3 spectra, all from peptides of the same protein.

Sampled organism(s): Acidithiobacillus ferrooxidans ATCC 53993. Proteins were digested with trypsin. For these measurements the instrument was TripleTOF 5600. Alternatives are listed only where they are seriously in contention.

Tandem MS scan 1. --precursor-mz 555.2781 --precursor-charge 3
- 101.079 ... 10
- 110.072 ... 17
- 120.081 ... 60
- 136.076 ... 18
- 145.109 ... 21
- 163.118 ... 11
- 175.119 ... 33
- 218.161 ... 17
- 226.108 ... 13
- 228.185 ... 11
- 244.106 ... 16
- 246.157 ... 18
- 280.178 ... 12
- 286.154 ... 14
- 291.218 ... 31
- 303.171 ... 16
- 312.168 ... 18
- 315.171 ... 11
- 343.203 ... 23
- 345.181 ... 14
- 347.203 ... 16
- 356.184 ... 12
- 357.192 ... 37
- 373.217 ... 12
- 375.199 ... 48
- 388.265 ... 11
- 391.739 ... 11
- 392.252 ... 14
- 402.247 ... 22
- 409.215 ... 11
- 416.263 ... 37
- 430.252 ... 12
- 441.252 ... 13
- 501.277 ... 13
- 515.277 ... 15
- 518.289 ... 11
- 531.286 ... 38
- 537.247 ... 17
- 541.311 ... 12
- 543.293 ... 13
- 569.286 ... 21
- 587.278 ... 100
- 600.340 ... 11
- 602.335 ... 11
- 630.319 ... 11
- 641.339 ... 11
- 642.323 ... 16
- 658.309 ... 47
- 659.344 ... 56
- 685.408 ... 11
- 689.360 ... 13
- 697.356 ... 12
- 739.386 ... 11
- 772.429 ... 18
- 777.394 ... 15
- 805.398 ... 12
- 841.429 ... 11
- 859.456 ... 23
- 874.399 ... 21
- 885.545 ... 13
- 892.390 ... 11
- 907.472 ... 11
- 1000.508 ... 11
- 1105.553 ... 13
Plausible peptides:
  [iTRAQ4plex]-TEPDAFSLQDLQR | 0.99
Fragment assignments: 175.119 [y1], 416.263 [y3], 531.286 [y4], 659.344 [y5], 772.429 [y6], 859.456 [y7], 246.157 [b1], 375.199 [b2], 587.278 [b4], 658.309 [b5], 805.398 [b6], 286.154 [y2-NH3], 641.339 [y5-H2O], 642.323 [y5-NH3], 357.192 [b2-H2O], 874.399 [b7-H2O], 218.161 [a1], 347.203 [a2], 630.319 [a5], 120.081 [imm. F], 145.109 [intact tag]

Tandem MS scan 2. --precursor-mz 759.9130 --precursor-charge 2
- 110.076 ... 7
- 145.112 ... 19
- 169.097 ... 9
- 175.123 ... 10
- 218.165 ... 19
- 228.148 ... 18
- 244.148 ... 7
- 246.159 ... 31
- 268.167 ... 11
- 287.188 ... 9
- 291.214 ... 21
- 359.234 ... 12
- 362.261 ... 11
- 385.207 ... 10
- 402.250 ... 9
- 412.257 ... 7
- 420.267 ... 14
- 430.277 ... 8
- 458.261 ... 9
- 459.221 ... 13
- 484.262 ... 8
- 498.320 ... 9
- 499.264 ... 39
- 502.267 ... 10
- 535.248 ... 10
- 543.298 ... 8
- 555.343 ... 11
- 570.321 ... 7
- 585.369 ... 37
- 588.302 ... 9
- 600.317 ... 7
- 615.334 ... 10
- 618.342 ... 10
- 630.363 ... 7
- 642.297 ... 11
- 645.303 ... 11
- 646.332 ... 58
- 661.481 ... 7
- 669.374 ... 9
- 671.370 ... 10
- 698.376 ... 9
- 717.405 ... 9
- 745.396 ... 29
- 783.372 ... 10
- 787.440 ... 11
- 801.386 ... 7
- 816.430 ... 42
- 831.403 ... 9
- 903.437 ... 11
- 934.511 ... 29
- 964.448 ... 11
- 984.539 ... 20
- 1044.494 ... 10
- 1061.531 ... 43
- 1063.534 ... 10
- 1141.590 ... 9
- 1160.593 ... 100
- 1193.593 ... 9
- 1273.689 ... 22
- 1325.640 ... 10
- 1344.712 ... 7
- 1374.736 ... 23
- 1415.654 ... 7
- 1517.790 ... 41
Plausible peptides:
  [iTRAQ4plex]-TIPEFSDSPLIR | 0.99
Fragment assignments: 585.369 [y5], 787.440 [y7], 934.511 [y8], 1063.534 [y9], 1160.593 [y10], 1273.689 [y11], 246.159 [b1], 359.234 [b2], 1344.712 [b11], 385.207 [y7-H2O 2+], 218.165 [a1]

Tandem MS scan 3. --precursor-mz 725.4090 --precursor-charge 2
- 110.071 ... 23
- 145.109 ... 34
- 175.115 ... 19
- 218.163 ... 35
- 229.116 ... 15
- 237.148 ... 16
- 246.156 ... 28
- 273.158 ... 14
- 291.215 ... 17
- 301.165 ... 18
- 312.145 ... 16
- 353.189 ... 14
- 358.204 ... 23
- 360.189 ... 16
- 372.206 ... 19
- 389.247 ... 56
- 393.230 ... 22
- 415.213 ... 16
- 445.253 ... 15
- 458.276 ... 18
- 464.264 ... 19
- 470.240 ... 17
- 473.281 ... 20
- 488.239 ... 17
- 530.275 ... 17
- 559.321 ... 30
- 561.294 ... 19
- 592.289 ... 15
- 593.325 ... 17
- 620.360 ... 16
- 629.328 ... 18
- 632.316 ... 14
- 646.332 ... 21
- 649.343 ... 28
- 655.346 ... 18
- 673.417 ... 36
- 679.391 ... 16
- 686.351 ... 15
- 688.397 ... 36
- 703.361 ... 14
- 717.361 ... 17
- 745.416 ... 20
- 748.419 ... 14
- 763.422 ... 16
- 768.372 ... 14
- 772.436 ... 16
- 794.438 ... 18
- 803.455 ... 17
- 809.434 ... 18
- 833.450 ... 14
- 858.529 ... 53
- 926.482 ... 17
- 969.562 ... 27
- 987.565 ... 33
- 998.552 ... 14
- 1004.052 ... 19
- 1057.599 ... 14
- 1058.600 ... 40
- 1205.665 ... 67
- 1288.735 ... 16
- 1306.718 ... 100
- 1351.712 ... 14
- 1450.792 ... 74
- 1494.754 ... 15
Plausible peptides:
  [iTRAQ4plex]-TFAQGIALDTLR | 0.99
Fragment assignments: 389.247 [y3], 688.397 [y6], 1057.599 [y10], 246.156 [b1], 393.230 [b2], 464.264 [b3], 649.343 [b5], 833.450 [b7], 632.316 [b5-NH3], 218.163 [a1], 145.109 [intact tag]

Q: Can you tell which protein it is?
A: EVE domain-containing protein (DN052_14840, A0A2W1KKG5).

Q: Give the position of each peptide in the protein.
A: TEPDAFSLQDLQR (8-20), TFAQGIALDTLR (104-115), TIPEFSDSPLIR (116-127).

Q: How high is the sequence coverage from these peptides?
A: 37 of 150 residues, which is 25%.